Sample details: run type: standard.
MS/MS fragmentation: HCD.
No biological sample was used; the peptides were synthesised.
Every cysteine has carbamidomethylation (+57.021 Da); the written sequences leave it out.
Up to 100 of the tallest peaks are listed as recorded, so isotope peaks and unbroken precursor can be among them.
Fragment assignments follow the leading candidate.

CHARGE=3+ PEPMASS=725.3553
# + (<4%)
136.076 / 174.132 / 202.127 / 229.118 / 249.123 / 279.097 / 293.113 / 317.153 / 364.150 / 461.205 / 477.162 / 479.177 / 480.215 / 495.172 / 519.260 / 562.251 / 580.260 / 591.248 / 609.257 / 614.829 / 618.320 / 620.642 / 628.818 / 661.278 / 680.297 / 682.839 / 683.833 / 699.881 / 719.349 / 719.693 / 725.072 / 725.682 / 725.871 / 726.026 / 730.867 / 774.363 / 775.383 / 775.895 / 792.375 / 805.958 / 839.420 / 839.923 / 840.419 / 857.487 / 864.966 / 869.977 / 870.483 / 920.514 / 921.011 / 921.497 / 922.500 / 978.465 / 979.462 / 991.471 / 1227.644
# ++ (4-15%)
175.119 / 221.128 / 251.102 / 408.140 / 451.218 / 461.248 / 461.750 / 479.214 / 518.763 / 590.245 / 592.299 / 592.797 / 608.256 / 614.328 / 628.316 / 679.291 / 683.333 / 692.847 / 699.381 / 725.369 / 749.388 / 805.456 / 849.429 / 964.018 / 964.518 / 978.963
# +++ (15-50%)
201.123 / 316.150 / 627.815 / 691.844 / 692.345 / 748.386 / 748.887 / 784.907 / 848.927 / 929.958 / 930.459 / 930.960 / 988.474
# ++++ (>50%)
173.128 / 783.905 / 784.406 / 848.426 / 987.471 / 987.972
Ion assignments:
mz,ion
175.119,y1 +R
618.320,y6
921.497,y8 +FR
461.248,y8^2
518.763,y9^2 +D
592.299,y10^2 +F
627.815,y11^2 +A
691.844,y12^2 +Q
748.386,y13^2 +L
783.905,y14^2 +A
848.426,y15^2 +E
929.958,y16^2 +Y
987.471,y17^2 +D
201.123,b2 +SL
316.150,b3 +D
479.214,b4 +Y
608.256,b5 +E
679.291,b6 +A
792.375,b7 +L
991.471,b9 +QA
682.839,y12-H2O^2
683.333,y12-NH3^2
839.420,y15-H2O^2
978.465,y17-H2O^2
978.963,y17-NH3^2
461.205,b4-H2O
590.245,b5-H2O
661.278,b6-H2O
774.363,b7-H2O
173.128,a2
451.218,a4
580.260,a5
719.349,prec-H2O^3
229.118,int LD
251.102,int DY-CO
279.097,int DY
293.113,int YE
364.150,int YEA
408.140,int DYE
479.177,int DYEA
136.076,imm. Y
174.132,a2+i
202.127,b2+i
317.153,b3+i
461.750,y8^2+i
480.215,b4+i
519.260,y9^2+i
591.248,b5-H2O+i
592.797,y10^2+i
609.257,b5+i
628.316,y11^2+i
628.818,y11^2+2i
680.297,b6+i
683.833,y12-NH3^2+i
692.345,y12^2+i
692.847,y12^2+2i
748.887,y13^2+i
749.388,y13^2+2i
784.406,y14^2+i
784.907,y14^2+2i
839.923,y15-H2O^2+i
840.419,y15-H2O^2+2i
848.927,y15^2+i
849.429,y15^2+2i
922.500,y8+i
930.459,y16^2+i
930.960,y16^2+2i
979.462,y17-NH3^2+i
987.972,y17^2+i
988.474,y17^2+2i
Shortlist:
  SLDYEALQAFDFRVGATDR [0.99]
Calculated monoisotopic mass: 2173.0440 Da
Measured neutral mass: 2173.044 Da
Order not shown by the fragments: S1-L2, F12-R13, V14-D18